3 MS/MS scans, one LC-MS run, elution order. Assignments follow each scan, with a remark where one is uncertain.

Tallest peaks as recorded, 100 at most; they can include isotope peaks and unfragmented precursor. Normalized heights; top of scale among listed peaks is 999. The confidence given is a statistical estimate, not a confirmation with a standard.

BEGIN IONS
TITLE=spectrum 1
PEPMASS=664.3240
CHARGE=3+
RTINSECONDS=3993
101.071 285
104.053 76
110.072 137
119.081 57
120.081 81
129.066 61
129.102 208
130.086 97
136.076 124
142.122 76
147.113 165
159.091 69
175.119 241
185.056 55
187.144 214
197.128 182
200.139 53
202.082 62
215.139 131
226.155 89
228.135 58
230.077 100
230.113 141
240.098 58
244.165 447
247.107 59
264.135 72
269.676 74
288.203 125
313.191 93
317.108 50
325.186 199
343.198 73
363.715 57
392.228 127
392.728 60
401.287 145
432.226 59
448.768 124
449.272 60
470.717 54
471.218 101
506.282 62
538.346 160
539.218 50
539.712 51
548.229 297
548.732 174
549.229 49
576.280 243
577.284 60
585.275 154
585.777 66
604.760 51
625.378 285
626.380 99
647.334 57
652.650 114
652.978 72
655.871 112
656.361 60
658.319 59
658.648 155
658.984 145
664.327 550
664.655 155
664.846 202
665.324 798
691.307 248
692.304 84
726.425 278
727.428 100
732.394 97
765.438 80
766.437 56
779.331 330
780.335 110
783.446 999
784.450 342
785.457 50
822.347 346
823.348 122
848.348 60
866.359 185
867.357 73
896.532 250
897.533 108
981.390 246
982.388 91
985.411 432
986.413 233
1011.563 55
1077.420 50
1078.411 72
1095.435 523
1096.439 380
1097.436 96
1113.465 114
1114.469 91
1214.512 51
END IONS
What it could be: {"AGSRYEDSNN(deam)LGTSHLLR": 0.50, "AGSRYEDSN(deam)NLGTSHLLR": 0.50}
The doubt is over which residue is modified.
Peaks accounted for (top candidate): 175.119 (y1), 288.203 (y2), 401.287 (y3), 538.346 (y4), 269.676 (y4(2+)), 625.378 (y5), 313.191 (y5(2+)), 726.425 (y6), 363.715 (y6(2+)), 783.446 (y7), 392.228 (y7(2+)), 896.532 (y8), 448.768 (y8(2+)), 1011.563 (y9), 506.282 (y9(2+)), 129.066 (b2), 779.331 (b7), 866.359 (b8), 1095.435 (b10), 604.760 (b11(2+)), 765.438 (y7-H2O), 848.348 (b8-H2O), 1077.420 (b10-H2O), 1078.411 (b10-NH3), 539.218 (b10-H2O(2+)), 539.712 (b10-NH3(2+)), 101.071 (a2), 658.319 (prec-H2O(3+)), 658.648 (prec-NH3(3+)), 664.327 (prec(3+)), 202.082 (int(SN)), 230.077 (int(NN(deam))), 317.108 (int(DSN)), 110.072 (H immonium), 136.076 (Y immonium), 392.728 (y7(2+) iso1), 449.272 (y8(2+) iso1), 626.380 (y5 iso1), 658.984 (prec-NH3(3+) iso1), 727.428 (y6 iso1), 766.437 (y7-H2O iso1), 780.335 (b7 iso1), 784.450 (y7 iso1), 785.457 (y7 iso2), 867.357 (b8 iso1), 897.533 (y8 iso1), 1096.439 (b10 iso1), 1097.436 (b10 iso2)

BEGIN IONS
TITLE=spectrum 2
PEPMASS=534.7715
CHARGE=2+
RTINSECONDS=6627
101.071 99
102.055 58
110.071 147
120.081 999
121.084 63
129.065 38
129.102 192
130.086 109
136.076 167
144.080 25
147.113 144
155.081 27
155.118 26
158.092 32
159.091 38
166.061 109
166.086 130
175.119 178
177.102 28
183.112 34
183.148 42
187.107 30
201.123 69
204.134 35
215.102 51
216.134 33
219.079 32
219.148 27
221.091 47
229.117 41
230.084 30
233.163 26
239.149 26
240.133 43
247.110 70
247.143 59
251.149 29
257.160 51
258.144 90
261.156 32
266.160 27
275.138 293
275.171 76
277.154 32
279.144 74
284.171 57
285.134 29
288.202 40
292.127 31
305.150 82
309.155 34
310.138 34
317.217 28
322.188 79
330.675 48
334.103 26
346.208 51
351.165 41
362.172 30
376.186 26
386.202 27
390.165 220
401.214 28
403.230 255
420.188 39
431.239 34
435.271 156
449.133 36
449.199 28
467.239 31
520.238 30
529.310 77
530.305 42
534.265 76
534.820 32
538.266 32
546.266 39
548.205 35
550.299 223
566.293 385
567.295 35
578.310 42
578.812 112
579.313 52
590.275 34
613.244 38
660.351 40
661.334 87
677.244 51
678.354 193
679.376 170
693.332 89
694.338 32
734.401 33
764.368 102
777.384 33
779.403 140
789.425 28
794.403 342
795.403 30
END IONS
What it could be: {"(fo)-FVDLYGAQK": 0.80, "none of these": 0.20}
Peaks accounted for: 147.113 (y1), 275.171 (y2), 346.208 (y3), 403.230 (y4), 566.293 (y5), 679.376 (y6), 794.403 (y7), 275.138 (b2), 390.165 (b3), 129.102 (y1-H2O), 130.086 (y1-NH3), 257.160 (y2-H2O), 258.144 (y2-NH3), 386.202 (y4-NH3), 777.384 (y7-NH3), 247.143 (a2), 362.172 (a3), 129.065 (int(GA)), 187.107 (int(VD-CO)), 201.123 (int(DL-CO)), 215.102 (int(VD)), 221.091 (int(YG)), 229.117 (int(DL)), 277.154 (int(LY)), 292.127 (int(YGA)), 420.188 (int(YGAQ)), 449.199 (int(DLYG)), 101.071 (Q immonium), 120.081 (F immonium), 136.076 (Y immonium), 121.084 (F immonium iso1), 567.295 (y5 iso1), 795.403 (y7 iso1)

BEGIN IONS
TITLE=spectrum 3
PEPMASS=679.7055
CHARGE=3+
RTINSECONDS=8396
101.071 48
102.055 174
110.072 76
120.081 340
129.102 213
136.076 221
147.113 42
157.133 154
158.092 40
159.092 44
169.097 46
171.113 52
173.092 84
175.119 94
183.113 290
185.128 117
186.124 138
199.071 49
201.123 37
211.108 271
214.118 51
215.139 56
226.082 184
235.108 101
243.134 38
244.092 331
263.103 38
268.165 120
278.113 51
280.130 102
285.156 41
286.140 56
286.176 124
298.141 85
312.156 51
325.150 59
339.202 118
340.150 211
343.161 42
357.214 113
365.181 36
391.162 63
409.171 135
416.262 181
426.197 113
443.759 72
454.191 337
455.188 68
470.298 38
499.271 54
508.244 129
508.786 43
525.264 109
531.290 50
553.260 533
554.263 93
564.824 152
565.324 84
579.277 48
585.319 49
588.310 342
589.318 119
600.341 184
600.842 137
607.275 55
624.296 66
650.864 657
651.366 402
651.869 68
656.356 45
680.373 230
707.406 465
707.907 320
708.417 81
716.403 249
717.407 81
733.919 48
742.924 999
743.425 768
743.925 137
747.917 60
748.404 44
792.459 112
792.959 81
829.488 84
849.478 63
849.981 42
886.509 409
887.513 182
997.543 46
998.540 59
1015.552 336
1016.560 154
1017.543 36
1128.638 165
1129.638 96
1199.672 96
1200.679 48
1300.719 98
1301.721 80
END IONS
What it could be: {"E(-h2o)VENVAITALEGLKGDLAGR": 0.45, "EVE(-h2o)NVAITALEGLKGDLAGR": 0.40}
The doubt is over which residue is modified.
Peaks accounted for (top candidate): 175.119 (y1), 416.262 (y4), 531.290 (y5), 588.310 (y6), 716.403 (y7), 829.488 (y8), 886.509 (y9), 443.759 (y9(2+)), 1015.552 (y10), 1128.638 (y11), 564.824 (y11(2+)), 1199.672 (y12), 600.341 (y12(2+)), 1300.719 (y13), 650.864 (y13(2+)), 707.406 (y14(2+)), 742.924 (y15(2+)), 792.459 (y16(2+)), 849.478 (y17(2+)), 211.108 (b2), 340.150 (b3), 454.191 (b4), 553.260 (b5), 624.296 (b6), 158.092 (y1-NH3), 997.543 (y10-H2O), 499.271 (y10-H2O(2+)), 733.919 (y15-H2O(2+)), 607.275 (b6-NH3), 183.113 (a2), 312.156 (a3), 426.197 (a4), 525.264 (a5), 157.133 (int(AI-CO)), 171.113 (int(VA)), 173.092 (int(TA)), 185.128 (int(AI)), 186.124 (int(KG)), 214.118 (int(NV)), 215.139 (int(IT)), 226.082 (int(EN-H2O)), 243.134 (int(LE)), 244.092 (int(EN)), 268.165 (int(AIT-H2O)), 285.156 (int(NVA)), 286.140 (int(GDL)), 286.176 (int(AIT)), 325.150 (int(VEN-H2O)), 343.161 (int(VEN)), 357.214 (int(AITA)), 102.055 (E immonium), 554.263 (b5 iso1), 565.324 (y11(2+) iso1), 589.318 (y6 iso1), 600.842 (y12(2+) iso1), 651.366 (y13(2+) iso1), 651.869 (y13(2+) iso2), 707.907 (y14(2+) iso1), 717.407 (y7 iso1), 743.425 (y15(2+) iso1), 743.925 (y15(2+) iso2), 792.959 (y16(2+) iso1), 849.981 (y17(2+) iso1), 887.513 (y9 iso1), 1016.560 (y10 iso1), 1129.638 (y11 iso1), 1200.679 (y12 iso1), 1301.721 (y13 iso1)

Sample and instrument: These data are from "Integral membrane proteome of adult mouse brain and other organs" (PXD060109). Sample from Mus musculus. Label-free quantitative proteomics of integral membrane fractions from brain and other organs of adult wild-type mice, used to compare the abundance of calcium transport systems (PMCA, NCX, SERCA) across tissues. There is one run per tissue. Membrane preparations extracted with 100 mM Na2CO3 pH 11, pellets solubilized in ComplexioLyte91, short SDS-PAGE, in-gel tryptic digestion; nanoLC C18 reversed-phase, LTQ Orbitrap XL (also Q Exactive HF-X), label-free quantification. Sample details: genotype: wild type; material: skeletal muscle; extract: integral membrane fraction (carbonate-extracted); time: adult. The digestion used trypsin.